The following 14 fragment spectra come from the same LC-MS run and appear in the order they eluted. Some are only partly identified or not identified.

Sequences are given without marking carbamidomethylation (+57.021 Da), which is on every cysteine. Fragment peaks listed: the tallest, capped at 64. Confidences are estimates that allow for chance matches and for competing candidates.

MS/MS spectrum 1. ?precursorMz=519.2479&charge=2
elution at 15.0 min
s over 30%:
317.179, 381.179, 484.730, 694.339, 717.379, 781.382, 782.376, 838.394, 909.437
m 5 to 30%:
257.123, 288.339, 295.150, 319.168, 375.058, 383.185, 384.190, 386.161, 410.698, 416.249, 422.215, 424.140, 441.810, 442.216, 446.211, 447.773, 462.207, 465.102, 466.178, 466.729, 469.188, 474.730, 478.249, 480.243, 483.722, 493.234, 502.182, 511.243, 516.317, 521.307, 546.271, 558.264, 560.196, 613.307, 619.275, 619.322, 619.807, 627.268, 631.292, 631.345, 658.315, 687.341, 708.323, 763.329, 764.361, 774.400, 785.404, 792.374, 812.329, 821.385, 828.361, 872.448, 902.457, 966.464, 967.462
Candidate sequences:
1. AGAGSDVVSM(+15.99)K [99%]
Calculated mass: 1036.4859 Da
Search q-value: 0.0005
Species: Caulobacter vibrioides
Annotated peaks:
m/z 381.179: y3+ +SM(+15.99)K
m/z 480.243: y4+ +V
m/z 694.339: y6+ +DV
m/z 781.382: y7+ +S
m/z 838.394: y8+ +G
m/z 909.437: y9+ +A
m/z 966.464: y10+ +G
m/z 257.123: b4+
m/z 317.179: y3-CH4SO+
m/z 416.249: y4-CH4SO+
m/z 717.379: y7-CH4SO+
m/z 764.361: y7-NH3+
m/z 774.400: y8-CH4SO+
m/z 821.385: y8-NH3+
m/z 410.698: y8-H2O++
m/z 446.211: y9-H2O++
m/z 902.457: y10-CH4SO+
m/z 474.730: y10-H2O++

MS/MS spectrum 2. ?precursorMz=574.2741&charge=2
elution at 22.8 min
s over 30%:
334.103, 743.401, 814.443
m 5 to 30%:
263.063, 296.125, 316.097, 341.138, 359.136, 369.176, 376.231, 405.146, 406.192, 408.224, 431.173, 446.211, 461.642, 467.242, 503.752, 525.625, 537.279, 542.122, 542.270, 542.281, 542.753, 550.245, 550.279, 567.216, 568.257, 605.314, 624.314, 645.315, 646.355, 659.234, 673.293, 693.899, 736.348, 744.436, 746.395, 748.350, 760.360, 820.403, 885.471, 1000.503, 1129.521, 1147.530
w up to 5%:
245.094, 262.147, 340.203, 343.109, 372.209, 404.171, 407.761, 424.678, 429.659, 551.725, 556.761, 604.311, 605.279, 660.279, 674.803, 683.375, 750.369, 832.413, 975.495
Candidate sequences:
1. M(+15.99)DAAPGVDLSR [99%]
Calculated mass: 1146.5339 Da
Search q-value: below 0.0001
Annotated peaks:
m/z 262.147: y2+ +SR
m/z 646.355: y6+
m/z 743.401: y7+ +P
m/z 372.209: y7++
m/z 814.443: y8+ +A
m/z 885.471: y9+ +A
m/z 1000.503: y10+ +D
m/z 334.103: b3+ +M(+15.99)DA
m/z 405.146: b4+ +A
m/z 316.097: b3-H2O+
m/z 542.270: p-CH4SO++
m/z 369.176: internal PGVD

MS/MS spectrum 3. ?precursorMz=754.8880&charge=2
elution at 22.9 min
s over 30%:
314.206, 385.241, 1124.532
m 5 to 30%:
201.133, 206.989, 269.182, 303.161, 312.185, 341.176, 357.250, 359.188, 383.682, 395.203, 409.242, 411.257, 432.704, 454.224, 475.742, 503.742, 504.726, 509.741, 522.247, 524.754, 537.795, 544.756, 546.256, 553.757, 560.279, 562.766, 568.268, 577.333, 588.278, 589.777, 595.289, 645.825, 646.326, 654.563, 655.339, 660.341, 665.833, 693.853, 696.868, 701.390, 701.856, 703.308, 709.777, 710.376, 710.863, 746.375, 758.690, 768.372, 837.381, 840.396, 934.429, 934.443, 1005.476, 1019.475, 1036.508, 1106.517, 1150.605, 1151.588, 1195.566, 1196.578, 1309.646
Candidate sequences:
1. TVLAPTSAHGTNPATA [50%]
Annotated peaks:
m/z 359.188: y4+
m/z 768.372: y8+
m/z 1124.532: y12+
m/z 562.766: y12++
m/z 1195.566: y13+ +A
m/z 314.206: b3+ +TVL
m/z 385.241: b4+ +A
m/z 1150.605: b12+
m/z 710.376: b15++ +PAT
m/z 341.176: y4-H2O+
m/z 1106.517: y12-H2O+
m/z 553.757: y12-H2O++
m/z 589.777: y13-NH3++
m/z 645.825: y14-H2O++
m/z 646.326: y14-NH3++
m/z 701.856: b15-NH3++
m/z 357.250: a4+
m/z 746.375: p-NH3++
m/z 1196.578: y13+ 13C

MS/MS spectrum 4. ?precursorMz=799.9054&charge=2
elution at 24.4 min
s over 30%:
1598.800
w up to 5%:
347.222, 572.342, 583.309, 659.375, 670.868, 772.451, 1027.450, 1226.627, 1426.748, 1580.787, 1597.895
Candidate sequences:
1. GDSITTDHISPAGSIK [90%]
Calculated mass: 1597.7948 Da
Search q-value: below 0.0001
Species: Caulobacter vibrioides
Annotated peaks:
m/z 347.222: y3+ +SIK
m/z 572.342: y6+ +PAG
m/z 659.375: y7+ +S
m/z 772.451: y8+ +I
m/z 1226.627: y12+
m/z 1426.748: y14+ +SI
m/z 1027.450: b10+
m/z 1598.800: p+

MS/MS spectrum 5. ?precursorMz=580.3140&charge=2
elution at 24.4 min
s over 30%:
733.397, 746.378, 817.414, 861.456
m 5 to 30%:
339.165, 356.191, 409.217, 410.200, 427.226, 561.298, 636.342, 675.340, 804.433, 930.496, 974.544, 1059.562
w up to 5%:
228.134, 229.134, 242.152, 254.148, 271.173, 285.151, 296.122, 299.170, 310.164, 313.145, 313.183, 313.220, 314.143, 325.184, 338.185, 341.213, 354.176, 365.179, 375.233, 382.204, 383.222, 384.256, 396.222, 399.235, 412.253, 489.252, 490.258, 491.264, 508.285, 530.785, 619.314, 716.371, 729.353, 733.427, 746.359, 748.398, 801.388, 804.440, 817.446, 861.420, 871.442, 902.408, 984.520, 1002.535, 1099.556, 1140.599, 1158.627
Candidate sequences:
1. ANIGAPQVAYR [99%]
Calculated mass: 1158.6146 Da
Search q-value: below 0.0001
Species: Caulobacter vibrioides
Annotated peaks:
m/z 338.185: y2+ +YR
m/z 409.217: y3+ +A
m/z 508.285: y4+ +V
m/z 636.342: y5+ +Q
m/z 733.397: y6+ +P
m/z 804.433: y7+ +A
m/z 861.456: y8+ +G
m/z 974.544: y9+ +I
m/z 299.170: b3+ +ANI
m/z 356.191: b4+ +G
m/z 427.226: b5+ +A
m/z 491.264: y4-NH3+
m/z 619.314: y5-NH3+
m/z 310.164: y5-NH3++
m/z 716.371: y6-NH3+
m/z 339.165: b4-NH3+
m/z 410.200: b5-NH3+
m/z 271.173: a3+
m/z 399.235: a5+
m/z 228.134: internal NI
m/z 325.184: internal PQV
m/z 354.176: internal GAPQ
m/z 396.222: internal APQV

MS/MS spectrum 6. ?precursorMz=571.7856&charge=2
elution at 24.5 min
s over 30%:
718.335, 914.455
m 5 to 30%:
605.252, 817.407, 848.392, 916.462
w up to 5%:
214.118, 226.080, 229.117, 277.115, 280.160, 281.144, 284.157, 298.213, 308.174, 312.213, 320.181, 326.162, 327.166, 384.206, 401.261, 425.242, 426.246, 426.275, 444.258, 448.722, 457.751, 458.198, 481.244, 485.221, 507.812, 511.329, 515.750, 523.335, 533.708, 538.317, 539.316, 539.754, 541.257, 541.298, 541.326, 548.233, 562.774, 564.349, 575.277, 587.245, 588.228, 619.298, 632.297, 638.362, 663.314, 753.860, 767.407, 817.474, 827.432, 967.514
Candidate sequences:
1. LDPVIGRDEE [99%]
Calculated mass: 1141.5615 Da
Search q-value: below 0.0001
Species: Caulobacter vibrioides
Annotated peaks:
m/z 548.233: y4+
m/z 605.252: y5+ +G
m/z 718.335: y6+ +I
m/z 817.407: y7+ +V
m/z 914.455: y8+ +P
m/z 229.117: b2+ +LD
m/z 425.242: b4+ +PV
m/z 538.317: b5+ +I
m/z 587.245: y5-H2O+
m/z 588.228: y5-NH3+
m/z 448.722: y8-H2O++
m/z 562.774: p-H2O++
m/z 458.198: internal GRDE
m/z 523.335: internal PVIGR
m/z 638.362: internal PVIGRD

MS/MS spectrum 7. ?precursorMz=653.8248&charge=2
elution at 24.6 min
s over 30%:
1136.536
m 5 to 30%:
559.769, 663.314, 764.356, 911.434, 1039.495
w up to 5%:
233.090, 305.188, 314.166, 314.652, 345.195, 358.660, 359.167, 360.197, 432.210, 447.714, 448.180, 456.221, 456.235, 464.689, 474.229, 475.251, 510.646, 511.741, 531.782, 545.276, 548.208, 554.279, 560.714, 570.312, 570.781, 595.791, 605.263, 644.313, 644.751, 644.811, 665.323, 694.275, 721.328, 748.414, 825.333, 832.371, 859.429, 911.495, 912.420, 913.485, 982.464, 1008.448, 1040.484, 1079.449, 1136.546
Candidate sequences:
1. AVPGAFTPTCSAK [99%]
Calculated mass: 1305.6387 Da
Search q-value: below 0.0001
Species: Caulobacter vibrioides
Annotated peaks:
m/z 305.188: y3+ +SAK
m/z 663.314: y6+ +PTC
m/z 764.356: y7+ +T
m/z 911.434: y8+ +F
m/z 456.221: y8++
m/z 982.464: y9+ +A
m/z 1039.495: y10+ +G
m/z 1136.536: y11+ +P
m/z 448.180: y4-NH3+
m/z 511.741: y10-NH3++
m/z 559.769: y11-H2O++
m/z 644.811: p-H2O++

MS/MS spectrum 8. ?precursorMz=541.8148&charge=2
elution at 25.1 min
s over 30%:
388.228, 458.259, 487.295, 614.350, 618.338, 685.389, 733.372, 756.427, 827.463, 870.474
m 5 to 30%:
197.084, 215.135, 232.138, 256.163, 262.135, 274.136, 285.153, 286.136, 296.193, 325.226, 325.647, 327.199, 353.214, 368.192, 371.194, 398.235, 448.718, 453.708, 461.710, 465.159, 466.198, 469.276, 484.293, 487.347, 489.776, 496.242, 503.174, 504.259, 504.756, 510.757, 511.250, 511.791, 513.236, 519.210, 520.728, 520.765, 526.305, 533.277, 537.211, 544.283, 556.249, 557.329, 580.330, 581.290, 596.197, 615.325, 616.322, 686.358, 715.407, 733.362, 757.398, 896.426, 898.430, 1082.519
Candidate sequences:
1. AAIAAAGVPVKD [99%]
Calculated mass: 1081.6132 Da
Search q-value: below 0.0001
Species: Caulobacter vibrioides
Annotated peaks:
m/z 262.135: y2+ +KD
m/z 458.259: y4+ +PV
m/z 557.329: y5+ +V
m/z 614.350: y6+ +G
m/z 685.389: y7+ +A
m/z 756.427: y8+ +A
m/z 827.463: y9+ +A
m/z 256.163: b3+ +AAI
m/z 327.199: b4+ +A
m/z 398.235: b5+ +A
m/z 469.276: b6+ +A
m/z 526.305: b7+ +G

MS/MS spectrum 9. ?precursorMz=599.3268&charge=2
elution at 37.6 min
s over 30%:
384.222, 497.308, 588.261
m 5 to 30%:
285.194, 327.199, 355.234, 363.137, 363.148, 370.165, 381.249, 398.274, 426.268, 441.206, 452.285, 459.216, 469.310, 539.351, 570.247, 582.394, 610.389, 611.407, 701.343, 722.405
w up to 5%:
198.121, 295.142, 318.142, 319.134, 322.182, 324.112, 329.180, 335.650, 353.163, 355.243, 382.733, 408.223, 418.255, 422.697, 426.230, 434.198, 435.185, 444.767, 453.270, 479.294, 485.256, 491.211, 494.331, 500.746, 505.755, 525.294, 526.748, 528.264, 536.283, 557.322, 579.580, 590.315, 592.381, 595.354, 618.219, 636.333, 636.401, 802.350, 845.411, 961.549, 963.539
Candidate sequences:
1. LAAAGILPGASGAE [90%]
Calculated mass: 1196.6401 Da
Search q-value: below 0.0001
Species: Caulobacter vibrioides
Annotated peaks:
m/z 363.148: y4+
m/z 491.211: y6+ +GA
m/z 588.261: y7+ +P
m/z 701.343: y8+ +L
m/z 327.199: b4+
m/z 384.222: b5+ +G
m/z 497.308: b6+ +I
m/z 610.389: b7+ +L
m/z 570.247: y7-H2O+
m/z 479.294: b6-H2O+
m/z 592.381: b7-H2O+
m/z 961.549: b12-H2O+
m/z 469.310: a6+
m/z 582.394: a7+
m/z 590.315: p-H2O++
m/z 355.234: internal AGIL
m/z 381.249: internal GILP
m/z 441.206: internal PGASGA

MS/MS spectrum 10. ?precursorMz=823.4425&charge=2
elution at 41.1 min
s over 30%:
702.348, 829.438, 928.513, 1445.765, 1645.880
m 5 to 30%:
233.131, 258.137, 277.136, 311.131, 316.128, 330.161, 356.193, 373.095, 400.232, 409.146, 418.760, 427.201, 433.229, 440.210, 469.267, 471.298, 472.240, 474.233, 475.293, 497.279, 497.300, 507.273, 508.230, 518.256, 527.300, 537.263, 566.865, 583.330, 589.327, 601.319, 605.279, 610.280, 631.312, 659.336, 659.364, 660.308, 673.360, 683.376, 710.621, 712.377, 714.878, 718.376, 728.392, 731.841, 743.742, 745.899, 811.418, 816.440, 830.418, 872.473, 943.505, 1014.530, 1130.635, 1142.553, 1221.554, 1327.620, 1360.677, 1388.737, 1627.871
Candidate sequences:
1. SIGPYSLVTQ(+0.98)QPLGGK [55%]
2. SIGPYSLVTQQ(+0.98)PLGGK [30%]
Species: Caulobacter vibrioides
Annotated peaks for the leading candidate:
m/z 471.298: y5+
m/z 728.392: y7+ +Q(+0.98)Q
m/z 829.438: y8+ +T
m/z 928.513: y9+ +V
m/z 1388.737: y13+
m/z 1445.765: y14+ +G
m/z 518.256: b5+
m/z 718.376: b7+ +SL
m/z 811.418: y8-H2O+
m/z 714.878: y14-NH3++
m/z 1645.880: p+

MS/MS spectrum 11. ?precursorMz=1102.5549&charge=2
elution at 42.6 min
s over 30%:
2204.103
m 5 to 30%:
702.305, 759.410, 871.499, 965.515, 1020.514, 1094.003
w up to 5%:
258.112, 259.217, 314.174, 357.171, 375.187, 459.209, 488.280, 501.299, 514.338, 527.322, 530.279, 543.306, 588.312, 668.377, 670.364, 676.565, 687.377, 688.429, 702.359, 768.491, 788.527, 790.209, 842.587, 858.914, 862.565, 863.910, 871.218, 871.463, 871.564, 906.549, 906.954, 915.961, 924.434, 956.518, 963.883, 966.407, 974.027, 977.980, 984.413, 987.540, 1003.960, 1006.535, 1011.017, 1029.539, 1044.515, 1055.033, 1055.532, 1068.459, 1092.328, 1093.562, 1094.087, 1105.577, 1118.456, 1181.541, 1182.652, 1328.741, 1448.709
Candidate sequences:
1. TNDKAGDGTTTATVLAQAIVQE [60%]
Annotated peaks:
m/z 375.187: y3+ +VQE
m/z 488.280: y4+ +I
m/z 687.377: y6+ +QA
m/z 871.499: y8+ +LA
m/z 702.305: b7+
m/z 858.914: b18++
m/z 258.112: y2-H2O+
m/z 357.171: y3-H2O+
m/z 906.954: b19-NH3++
m/z 1020.514: b21-NH3++
m/z 1093.562: p-H2O++

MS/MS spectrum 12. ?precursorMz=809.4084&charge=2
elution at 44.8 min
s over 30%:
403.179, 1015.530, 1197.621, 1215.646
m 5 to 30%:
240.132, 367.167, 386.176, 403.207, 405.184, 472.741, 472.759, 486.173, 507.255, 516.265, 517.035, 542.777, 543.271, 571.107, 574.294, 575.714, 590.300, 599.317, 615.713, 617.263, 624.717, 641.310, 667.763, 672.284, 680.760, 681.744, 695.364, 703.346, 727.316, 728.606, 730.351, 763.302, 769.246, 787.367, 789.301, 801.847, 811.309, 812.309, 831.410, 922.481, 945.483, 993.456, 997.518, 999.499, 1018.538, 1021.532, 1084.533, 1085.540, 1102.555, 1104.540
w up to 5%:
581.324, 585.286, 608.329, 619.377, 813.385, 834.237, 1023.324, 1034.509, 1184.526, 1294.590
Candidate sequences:
1. TPVGSFNGALASLPASE [90%]
Calculated mass: 1616.8046 Da
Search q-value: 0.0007
Species: Caulobacter vibrioides
Annotated peaks:
m/z 403.179: y4+
m/z 516.265: y5+ +L
m/z 703.346: b7+
m/z 831.410: b9+ +GA
m/z 1015.530: b11+ +LA
m/z 1102.555: b12+ +S
m/z 1215.646: b13+ +L
m/z 585.286: y6-H2O+
m/z 813.385: b9-H2O+
m/z 997.518: b11-H2O+
m/z 1084.533: b12-H2O+
m/z 1085.540: b12-NH3+
m/z 1197.621: b13-H2O+

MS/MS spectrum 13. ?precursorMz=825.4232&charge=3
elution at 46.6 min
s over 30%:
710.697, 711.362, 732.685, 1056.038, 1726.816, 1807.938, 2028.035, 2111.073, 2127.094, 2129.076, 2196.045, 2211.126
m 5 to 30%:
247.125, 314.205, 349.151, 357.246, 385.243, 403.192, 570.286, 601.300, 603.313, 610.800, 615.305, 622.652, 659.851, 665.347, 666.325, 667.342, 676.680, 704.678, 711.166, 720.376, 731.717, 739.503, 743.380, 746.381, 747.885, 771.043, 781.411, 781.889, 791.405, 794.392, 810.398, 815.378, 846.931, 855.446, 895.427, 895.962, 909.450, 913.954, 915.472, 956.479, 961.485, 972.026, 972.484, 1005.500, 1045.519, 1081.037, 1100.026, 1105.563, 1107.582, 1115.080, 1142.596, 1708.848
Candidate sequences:
1. TVLAPTSAHGTNPATAAFVGYTVVE [70%]
Annotated peaks:
m/z 247.125: y2+ +VE
m/z 667.342: y6+
m/z 1045.519: y21++
m/z 1081.037: y22++ +A
m/z 314.205: b3+ +TVL
m/z 385.243: b4+ +A
m/z 659.851: b14++
m/z 781.411: b17++ +TAA
m/z 1708.848: b18+ +F
m/z 1807.938: b19+ +V
m/z 2028.035: b21+ +GY
m/z 2129.076: b22+ +T
m/z 895.962: b19-NH3++
m/z 1005.500: b21-H2O++
m/z 2111.073: b22-H2O+
m/z 1056.038: b22-H2O++
m/z 2211.126: b23-NH3+
m/z 1105.563: b23-H2O++

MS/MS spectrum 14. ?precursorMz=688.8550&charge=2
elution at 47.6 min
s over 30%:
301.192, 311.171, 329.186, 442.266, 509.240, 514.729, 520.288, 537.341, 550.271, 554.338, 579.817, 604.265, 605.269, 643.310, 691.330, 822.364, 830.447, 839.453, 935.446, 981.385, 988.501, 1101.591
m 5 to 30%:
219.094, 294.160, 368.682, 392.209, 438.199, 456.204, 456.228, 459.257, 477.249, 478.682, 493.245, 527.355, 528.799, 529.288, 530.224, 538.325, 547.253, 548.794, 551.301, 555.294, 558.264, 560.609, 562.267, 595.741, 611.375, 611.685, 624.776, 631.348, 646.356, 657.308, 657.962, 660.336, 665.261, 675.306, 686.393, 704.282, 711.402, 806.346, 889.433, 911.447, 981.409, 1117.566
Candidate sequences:
1. NTLIIMTSNLGAE [99%]
Calculated mass: 1375.7017 Da
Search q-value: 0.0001
Species: Caulobacter vibrioides
Annotated peaks:
m/z 219.094: y2+ +AE
m/z 691.330: y7+
m/z 822.364: y8+ +M
m/z 935.446: y9+ +I
m/z 329.186: b3+ +NTL
m/z 442.266: b4+ +I
m/z 686.393: b6+ +IM
m/z 988.501: b9+ +TSN
m/z 1101.591: b10+ +L
m/z 311.171: b3-H2O+
m/z 537.341: b5-H2O+
m/z 538.325: b5-NH3+
m/z 301.192: a3+

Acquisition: In terms of species, the sample is from Caulobacter vibrioides NA1000. Conditions of this sample: strain: NA1000; medium: PYE. The protein sample was treated with trypsin for digestion. Instrument for these spectra: timsTOF Pro.